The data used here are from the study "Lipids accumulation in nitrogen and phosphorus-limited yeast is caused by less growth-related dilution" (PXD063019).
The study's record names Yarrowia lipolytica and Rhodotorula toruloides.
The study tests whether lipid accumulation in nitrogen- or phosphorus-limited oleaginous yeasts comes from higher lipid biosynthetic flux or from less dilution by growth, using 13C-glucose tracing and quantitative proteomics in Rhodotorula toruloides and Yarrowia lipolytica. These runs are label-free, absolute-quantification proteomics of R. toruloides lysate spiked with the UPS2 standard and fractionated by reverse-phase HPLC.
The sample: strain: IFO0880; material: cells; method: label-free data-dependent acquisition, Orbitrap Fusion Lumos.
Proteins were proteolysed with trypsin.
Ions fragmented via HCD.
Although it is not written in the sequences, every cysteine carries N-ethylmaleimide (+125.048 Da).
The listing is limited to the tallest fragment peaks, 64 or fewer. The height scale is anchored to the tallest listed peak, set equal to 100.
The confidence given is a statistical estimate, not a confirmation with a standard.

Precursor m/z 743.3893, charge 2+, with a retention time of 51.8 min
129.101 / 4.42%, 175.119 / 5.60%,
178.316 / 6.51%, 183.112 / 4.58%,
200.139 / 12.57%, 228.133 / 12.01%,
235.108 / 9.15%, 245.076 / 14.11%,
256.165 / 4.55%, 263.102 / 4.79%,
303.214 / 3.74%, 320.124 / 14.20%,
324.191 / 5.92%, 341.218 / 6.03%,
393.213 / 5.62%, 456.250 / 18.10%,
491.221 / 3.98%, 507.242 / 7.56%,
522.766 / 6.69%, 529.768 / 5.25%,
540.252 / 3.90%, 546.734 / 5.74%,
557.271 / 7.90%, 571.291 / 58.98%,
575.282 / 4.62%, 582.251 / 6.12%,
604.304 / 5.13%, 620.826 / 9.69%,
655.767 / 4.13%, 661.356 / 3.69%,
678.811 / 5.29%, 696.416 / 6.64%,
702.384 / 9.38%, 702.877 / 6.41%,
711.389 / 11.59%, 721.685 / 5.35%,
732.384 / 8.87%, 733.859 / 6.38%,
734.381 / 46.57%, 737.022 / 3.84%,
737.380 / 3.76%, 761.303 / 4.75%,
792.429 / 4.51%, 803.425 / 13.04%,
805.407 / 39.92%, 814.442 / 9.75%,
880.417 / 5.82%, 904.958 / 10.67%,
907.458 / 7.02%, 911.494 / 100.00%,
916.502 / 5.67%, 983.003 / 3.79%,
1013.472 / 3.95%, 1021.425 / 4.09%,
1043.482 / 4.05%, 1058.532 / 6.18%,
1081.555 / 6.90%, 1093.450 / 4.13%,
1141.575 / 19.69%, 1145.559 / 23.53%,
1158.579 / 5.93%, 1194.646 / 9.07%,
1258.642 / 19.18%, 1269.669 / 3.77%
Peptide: QVLSM(ox)PPIINSDR
Reliability: 0.99
Mods: oxidation on M5
Molecular formula: C63H108N18O21S
Share of listed intensity explained: 47%
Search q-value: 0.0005
Neutral mass: 1484.764 Da
Order not shown by the fragments: Q1-V2, P7-I8, N10-D12
Matched peaks: {"y1": 175.119, "a2": 200.139, "b2": 228.133, "b3-NH3": 324.191, "b3": 341.218, "y8(2+)": 456.250, "y4": 491.221, "y9(2+)": 529.768, "b5-H2O": 557.271, "b5": 575.282, "y5": 604.304, "y11-H2O(2+)": 620.826, "prec-CH4SO(2+)": 711.389, "prec-H2O(2+)": 734.381, "y7": 814.442, "y8": 911.494, "y9": 1058.532, "y10-CH4SO": 1081.555, "y10": 1145.559, "y11-CH4SO": 1194.646, "y11": 1258.642}